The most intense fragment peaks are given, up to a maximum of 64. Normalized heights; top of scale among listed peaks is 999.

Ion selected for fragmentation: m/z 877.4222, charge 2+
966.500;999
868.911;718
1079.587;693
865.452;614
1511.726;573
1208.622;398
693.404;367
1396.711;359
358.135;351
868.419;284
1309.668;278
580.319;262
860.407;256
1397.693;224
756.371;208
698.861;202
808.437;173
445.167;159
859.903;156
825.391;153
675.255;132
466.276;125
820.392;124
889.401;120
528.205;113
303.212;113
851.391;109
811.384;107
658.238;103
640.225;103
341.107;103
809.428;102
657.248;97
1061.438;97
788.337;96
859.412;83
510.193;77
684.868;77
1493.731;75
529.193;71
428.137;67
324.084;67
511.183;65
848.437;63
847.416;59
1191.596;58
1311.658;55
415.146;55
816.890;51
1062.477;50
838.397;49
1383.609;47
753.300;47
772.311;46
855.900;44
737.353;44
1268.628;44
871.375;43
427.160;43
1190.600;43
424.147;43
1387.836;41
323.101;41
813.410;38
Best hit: NQDSTELTGDINYRK
Assignment confidence: 99%
Other possibilities: none
Molecular formula: C72H116N22O29 | Calculated mass: 1752.8279 Da | Precursor neutral mass: 1752.830 Da
Peak identities:
ion	m/z
y2	303.212
y3	466.276
y4	580.319
y5	693.404
y6	808.437
y7	865.452
y8	966.500
y9	1079.587
y10	1208.622
y11	1309.668
y12	1396.711
y12++	698.861
y13	1511.726
y13++	756.371
y14++	820.392
b3	358.135
b4	445.167
b6	675.255
b7	788.337
b8	889.401
b10	1061.438
y7-NH3	848.437
y10-H2O	1190.600
y10-NH3	1191.596
y13-H2O	1493.731
y14-H2O++	811.384
b3-NH3	341.107
b4-H2O	427.160
b4-NH3	428.137
b5-H2O	528.205
b5-NH3	529.193
b6-H2O	657.248
b6-NH3	658.238
b8-H2O	871.375
precursor-H2O++	868.419
precursor-NH3++	868.911

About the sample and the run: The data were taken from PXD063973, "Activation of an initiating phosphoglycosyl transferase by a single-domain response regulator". The sample under study is from Myxococcus xanthus DK 1622. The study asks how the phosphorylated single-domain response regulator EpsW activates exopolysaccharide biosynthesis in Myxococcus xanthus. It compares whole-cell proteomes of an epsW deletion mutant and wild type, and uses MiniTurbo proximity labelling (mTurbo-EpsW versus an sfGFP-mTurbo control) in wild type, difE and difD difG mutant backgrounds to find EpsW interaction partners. The sample: strain: DK1622 background; material: cells. For digestion, trypsin was used. Note that the data were acquired on Orbitrap Exploris 480 with HCD fragmentation.